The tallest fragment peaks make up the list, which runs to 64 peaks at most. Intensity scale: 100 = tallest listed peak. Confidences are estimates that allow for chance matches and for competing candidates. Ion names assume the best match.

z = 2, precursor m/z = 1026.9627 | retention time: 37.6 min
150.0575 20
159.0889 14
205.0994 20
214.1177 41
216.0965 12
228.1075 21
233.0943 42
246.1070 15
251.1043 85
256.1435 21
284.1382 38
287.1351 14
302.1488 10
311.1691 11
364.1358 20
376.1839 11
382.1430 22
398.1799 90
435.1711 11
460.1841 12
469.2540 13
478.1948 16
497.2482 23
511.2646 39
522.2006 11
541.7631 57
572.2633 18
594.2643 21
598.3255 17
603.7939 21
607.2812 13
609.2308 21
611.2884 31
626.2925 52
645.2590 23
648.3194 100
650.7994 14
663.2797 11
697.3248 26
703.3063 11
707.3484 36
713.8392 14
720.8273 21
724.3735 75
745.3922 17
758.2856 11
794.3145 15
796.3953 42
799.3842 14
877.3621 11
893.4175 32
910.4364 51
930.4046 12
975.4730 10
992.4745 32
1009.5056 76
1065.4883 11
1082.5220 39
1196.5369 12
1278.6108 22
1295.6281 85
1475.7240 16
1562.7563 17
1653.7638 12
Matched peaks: 398.1799 -> internal NPW; 251.1043 -> y2; 1295.6281 -> b12; 1009.5056 -> b9; 724.3735 -> b6; 626.2925 -> internal PWNID; 910.4364 -> b8; 233.0943 -> y2-H2O; 214.1177 -> b2; 511.2646 -> internal PWNI; 284.1382 -> internal PW; 707.3484 -> b6-NH3; 893.4175 -> b8-NH3; 992.4745 -> b9-NH3; 611.2884 -> b5; 697.3248 -> internal PWNIDA; 497.2482 -> b4; 382.1430 -> y3; 1278.6108 -> b12-NH3; 256.1435 -> internal PW-CO; 594.2643 -> b5-NH3; 609.2308 -> y6-H2O; 150.0575 -> y1; 364.1358 -> y3-H2O; 246.1070 -> internal SSA; 287.1351 -> internal TNA; 159.0889 -> immonium W; 469.2540 -> a4; 1653.7638 -> b16-H2O; 216.0965 -> internal TN; 758.2856 -> y7; 311.1691 -> b3; 522.2006 -> y5-H2O; 435.1711 -> y4-H2O
Proposed peptides:
#1 VNPWNIDAVTNAMSSAMTM - 99%
Elemental formula: C86H137N23O29S3 | Error: -0.3 ppm | Bonds covered: 11 of 18 | Neutral mass: 2051.911 Da | Order taken from the database: V1-N2, D7-A8, T10-A12, M13-A16

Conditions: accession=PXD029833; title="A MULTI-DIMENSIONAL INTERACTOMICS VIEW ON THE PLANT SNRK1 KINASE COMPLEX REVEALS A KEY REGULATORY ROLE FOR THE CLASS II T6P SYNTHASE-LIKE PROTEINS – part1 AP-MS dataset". The sample originates from Arabidopsis thaliana. Proteins were proteolysed with trypsin.